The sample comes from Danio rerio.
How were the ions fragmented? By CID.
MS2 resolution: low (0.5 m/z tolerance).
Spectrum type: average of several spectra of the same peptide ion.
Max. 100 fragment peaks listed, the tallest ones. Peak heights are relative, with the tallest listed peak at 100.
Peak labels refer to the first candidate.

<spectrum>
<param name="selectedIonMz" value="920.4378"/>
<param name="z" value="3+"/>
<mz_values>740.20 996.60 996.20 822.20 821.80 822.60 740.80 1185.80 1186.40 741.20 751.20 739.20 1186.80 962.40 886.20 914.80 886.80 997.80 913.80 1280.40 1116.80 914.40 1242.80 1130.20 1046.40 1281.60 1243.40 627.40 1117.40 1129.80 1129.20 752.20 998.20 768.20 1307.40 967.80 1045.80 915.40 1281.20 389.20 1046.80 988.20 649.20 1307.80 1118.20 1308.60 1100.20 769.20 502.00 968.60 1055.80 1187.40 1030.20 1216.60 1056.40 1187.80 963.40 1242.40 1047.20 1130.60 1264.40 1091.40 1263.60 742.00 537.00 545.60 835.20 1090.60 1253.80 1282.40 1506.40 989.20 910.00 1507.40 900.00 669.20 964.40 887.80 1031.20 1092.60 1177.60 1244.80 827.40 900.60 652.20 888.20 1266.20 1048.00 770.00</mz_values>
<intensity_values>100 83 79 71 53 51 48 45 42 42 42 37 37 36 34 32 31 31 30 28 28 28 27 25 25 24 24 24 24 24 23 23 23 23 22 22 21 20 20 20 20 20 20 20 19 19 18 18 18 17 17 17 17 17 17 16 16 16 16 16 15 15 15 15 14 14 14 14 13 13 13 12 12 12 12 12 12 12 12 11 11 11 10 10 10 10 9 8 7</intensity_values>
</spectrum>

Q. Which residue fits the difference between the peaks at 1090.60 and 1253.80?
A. The separation is 163.20, consistent with tyrosine (Y) at residue mass 163.06.

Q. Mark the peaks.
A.
  389.20 y3 +LEK
  649.20 y5 +FI
  962.40 y8 +GQQ
  1090.60 y9 +Q
  1253.80 y10 +Y
  627.40 y10²⁺
  740.20 y12²⁺ +PE
  822.20 y13²⁺ +Y
  886.20 y14²⁺ +E
  996.60 y16²⁺ +GY
  1046.40 y17²⁺ +V
  669.20 b6
  768.20 b7 +V
  1117.40 b10 +GYE
  1280.40 b11 +Y
  1185.80 b20²⁺
  1242.80 b21²⁺ +L
  1307.40 b22²⁺ +E
  652.20 b6-NH3
  914.80 precursor-H2O³⁺
  963.40 y8+i

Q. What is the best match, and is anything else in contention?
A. VDNGPWVGYEYPEYQGQQFILEK, 99%

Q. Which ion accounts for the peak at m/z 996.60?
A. Ion: y16²⁺. m/z: 996.60. Corresponds to the last 16 residues (GYEYPEYQGQQFILEK), charge 2+.